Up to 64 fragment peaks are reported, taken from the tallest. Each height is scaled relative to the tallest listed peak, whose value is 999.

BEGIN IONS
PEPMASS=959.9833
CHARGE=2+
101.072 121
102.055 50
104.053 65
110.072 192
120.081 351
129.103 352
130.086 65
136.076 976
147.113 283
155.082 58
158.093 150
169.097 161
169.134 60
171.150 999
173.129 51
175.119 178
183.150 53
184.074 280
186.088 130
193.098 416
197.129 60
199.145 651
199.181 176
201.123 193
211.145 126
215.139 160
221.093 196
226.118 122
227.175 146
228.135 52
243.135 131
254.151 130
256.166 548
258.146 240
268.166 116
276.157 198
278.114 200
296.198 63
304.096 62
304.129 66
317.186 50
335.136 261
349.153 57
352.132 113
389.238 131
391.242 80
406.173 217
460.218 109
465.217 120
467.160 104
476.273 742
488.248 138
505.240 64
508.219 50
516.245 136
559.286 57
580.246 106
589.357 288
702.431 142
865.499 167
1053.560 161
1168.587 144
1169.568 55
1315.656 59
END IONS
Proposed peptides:
  VVGYNAFDGMYLISLEK [99%]
PTMs: none
Chemical formula: C89H135N19O26S
Error: -1.3 ppm
Neutral mass: 1917.952 Da
Ion assignments:
102.055,immonium E
104.053,immonium M
120.081,immonium F
129.103,y1-H2O
130.086,y1-NH3
136.076,immonium Y
147.113,y1
158.093,int NA-CO
171.150,a2
173.129,int IS-CO
186.088,int NA
193.098,int GY-CO
199.145,b2
199.181,int LI-CO
201.123,int IS
215.139,int LE-CO
221.093,int GY
227.175,int LI
243.135,int LE
256.166,b3
258.146,y2-H2O
276.157,y2
278.114,int YN
304.096,int DGM
335.136,int GYN
349.153,int YNA
352.132,int GMY
389.238,y3
406.173,int GYNA
465.217,int GMYL
467.160,int DGMY
476.273,y4
516.245,b5-NH3
589.357,y5
702.431,y6
865.499,y7
1053.560,y9
1168.587,y10
1315.656,y11

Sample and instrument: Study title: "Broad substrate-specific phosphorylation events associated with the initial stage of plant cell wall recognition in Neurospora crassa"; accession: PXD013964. In terms of species, the sample is from Neurospora crassa. Recorded for this sample: strain: FGSC 2489; genotype: wild type; medium: Vogel's salts, pre-grown on 2% sucrose; treatment: cellobiose; dose: 0.5%; time: 2 minute. Digest: trypsin. Acquired on Q Exactive.